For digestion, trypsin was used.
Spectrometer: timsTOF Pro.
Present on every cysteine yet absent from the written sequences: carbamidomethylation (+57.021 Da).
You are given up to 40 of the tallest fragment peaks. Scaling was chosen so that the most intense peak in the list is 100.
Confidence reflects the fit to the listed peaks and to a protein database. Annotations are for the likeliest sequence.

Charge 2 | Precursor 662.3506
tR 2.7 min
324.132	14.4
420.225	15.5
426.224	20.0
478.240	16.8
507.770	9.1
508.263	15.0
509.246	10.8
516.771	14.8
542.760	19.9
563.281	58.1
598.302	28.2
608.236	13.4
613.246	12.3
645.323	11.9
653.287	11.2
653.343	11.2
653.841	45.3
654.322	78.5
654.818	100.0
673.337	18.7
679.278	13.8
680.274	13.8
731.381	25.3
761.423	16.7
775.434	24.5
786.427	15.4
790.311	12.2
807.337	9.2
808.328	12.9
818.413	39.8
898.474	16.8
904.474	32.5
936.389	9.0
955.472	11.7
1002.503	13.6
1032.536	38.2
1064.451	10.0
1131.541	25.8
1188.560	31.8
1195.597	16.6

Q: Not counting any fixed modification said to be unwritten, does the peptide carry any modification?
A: No reportable modification.

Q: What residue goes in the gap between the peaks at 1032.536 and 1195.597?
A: Peak-to-peak difference 163.061; matches tyrosine (Y), residue mass 163.063.

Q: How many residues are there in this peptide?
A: 10 residues in total.

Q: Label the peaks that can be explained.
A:
mz,ion
426.22,y(3) +HNR
563.28,y(4) +H
775.43,y(6) +LV
904.47,y(7) +E
1032.54,y(8) +Q
516.77,y(8)++
1195.60,y(9) +Y
598.30,y(9)++
420.23,b(3) +KYQ
761.42,b(6) +ELV
898.47,b(7) +H
507.77,y(8)-H2O++
508.26,y(8)-NH3++
645.32,b(5)-NH3
653.34,precursor-H2O++
653.84,precursor-NH3++

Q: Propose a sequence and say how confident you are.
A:
  KYQELVHHNR (very strong, 99%)

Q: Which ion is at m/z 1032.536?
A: m/z 1032.536 is y(8): the last 8 residues (QELVHHNR), charge 1+.

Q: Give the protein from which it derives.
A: Uncharacterized protein (XAT740_LOCUS62832, A0A816HLI2, Adineta ricciae), residues 85 to 94; number of other genes with the same peptide: 6.